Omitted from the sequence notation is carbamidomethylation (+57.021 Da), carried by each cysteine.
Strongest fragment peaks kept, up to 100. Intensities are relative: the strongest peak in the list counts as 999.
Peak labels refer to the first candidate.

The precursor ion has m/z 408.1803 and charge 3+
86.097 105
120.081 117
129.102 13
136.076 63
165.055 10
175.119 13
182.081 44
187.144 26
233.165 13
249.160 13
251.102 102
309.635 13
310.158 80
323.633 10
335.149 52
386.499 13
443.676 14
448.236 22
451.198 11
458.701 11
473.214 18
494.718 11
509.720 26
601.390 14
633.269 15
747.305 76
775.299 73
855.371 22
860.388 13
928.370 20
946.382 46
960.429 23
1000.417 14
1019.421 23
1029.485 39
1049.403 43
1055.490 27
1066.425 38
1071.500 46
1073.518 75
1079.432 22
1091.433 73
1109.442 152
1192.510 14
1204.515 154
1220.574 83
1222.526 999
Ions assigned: 175.119: y1 +R, 335.149: y2 +C, 448.236: y3 +I, 946.382: y7, 1109.442: y8 +Y, 775.299: b6, 928.370: y7-H2O, 1091.433: y8-H2O, 249.160: a2, 747.305: a6, 1222.526: prec, 86.097: L/I immonium, 136.076: Y immonium
Suggested sequence: LYSIMEICR and a calcium ion in place of two protons (+37.947 Da), position not fixed by the fragments
Certainty: 90%
Close rivals: none
Neutral mass: 1221.519 Da

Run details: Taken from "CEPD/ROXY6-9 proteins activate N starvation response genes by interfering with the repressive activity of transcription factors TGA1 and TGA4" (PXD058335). The biological source of the sample is Arabidopsis thaliana. Sample details: strain: Col-0; material: root; treatment: biotin 150 µM, 1 h; extract: streptavidin pull-down of biotinylated proteins. Protease: trypsin. The mass spectrometer used for acquisition was Q Exactive HF. Charge deconvolution was applied to those fragments whose charge was readable.